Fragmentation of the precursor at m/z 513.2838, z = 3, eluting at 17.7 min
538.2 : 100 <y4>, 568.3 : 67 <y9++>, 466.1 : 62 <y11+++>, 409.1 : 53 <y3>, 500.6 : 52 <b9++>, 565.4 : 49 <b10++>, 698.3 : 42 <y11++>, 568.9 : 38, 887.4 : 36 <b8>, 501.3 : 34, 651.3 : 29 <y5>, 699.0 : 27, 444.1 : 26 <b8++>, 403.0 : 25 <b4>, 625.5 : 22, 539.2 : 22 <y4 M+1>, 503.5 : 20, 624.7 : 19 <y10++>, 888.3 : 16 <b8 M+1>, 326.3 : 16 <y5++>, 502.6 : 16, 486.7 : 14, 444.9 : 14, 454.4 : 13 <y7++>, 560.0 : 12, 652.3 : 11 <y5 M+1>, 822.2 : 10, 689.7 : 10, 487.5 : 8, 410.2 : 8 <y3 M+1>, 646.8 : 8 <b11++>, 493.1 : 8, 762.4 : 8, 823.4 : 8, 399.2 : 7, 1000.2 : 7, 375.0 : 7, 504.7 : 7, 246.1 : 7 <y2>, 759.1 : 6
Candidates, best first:
* AAFLLDKQIEYAR: 0.99
Mods: none
Chemical formula: C71H112N18O20
Precursor error: -0.3 ppm
Intensity explained: 70%
Backbone bonds with an ion: 8 of 12
Protein: Pyruvate dehydrogenase E1 component (aceE, A0A7X2HMJ5)
Observed mass: 1536.830 Da
Residues whose order the peaks leave open: L5-D6, K7-Q8, A12-R13

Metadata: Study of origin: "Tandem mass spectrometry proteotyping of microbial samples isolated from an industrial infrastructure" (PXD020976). Protease for the digest: trypsin. Acquisition instrument: LTQ Orbitrap. Fragments were measured at unit resolution, so match them within 0.5 m/z.